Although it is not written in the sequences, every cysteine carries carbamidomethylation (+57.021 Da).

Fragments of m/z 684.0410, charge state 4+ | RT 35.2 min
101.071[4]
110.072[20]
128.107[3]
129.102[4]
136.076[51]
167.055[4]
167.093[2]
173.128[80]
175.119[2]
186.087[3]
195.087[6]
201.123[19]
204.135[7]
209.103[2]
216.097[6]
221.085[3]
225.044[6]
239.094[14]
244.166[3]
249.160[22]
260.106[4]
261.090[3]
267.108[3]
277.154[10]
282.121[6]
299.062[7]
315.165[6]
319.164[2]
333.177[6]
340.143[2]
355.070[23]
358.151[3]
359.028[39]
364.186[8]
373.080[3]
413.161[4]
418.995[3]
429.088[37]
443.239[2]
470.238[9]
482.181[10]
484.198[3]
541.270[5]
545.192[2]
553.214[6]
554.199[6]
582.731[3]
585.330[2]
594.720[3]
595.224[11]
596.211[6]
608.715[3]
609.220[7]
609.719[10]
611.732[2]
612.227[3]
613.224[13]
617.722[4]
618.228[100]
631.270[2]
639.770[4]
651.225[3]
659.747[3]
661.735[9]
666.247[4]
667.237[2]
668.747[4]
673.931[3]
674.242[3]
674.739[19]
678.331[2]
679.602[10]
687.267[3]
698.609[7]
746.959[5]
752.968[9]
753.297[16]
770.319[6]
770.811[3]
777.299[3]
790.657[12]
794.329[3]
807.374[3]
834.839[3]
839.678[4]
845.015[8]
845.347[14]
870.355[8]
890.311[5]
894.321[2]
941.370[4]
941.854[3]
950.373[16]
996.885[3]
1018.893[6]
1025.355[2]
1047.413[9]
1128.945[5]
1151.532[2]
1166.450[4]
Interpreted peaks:
imm(H) 110.07
y1-H2O 129.10
imm(Y) 136.08
y3²⁺ 167.09
a2 173.13
b2 201.12
y2 204.14
y3-H2O 315.17
y3 333.18
int. YGH 358.15
b3 364.19
y4 470.24
y5 541.27
y6 678.33
y17³⁺ 679.60
y18³⁺ 698.61
y19³⁺ 752.97
y19³⁺ iso1 753.30
y13²⁺ 770.32
y20³⁺ 790.66
y7 807.37
y14²⁺ 834.84
y21³⁺ 845.02
y21³⁺ iso1 845.35
y15²⁺ 870.36
y16-H2O²⁺ 941.37
y16-NH3²⁺ 941.85
y16²⁺ 950.37
y17²⁺ 1018.89
y18²⁺ 1047.41
y19²⁺ 1128.95
First choice: SLYLYGHCAEGDCREDEHAHEGK
Match confidence: high
Elemental formula: C113H165N35O41S2
Theoretical neutral mass: 2732.1344 Da
Matched intensity: 41%
Cleavages seen: 15 of 22
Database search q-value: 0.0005
Specificity: one end was not made by the enzyme
Order not shown by the fragments: S1-L2, G11-D16, G22-K23

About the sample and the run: Protein cleavage by trypsin. Spectra were acquired by HCD fragmentation; the instrument was Q Exactive HF.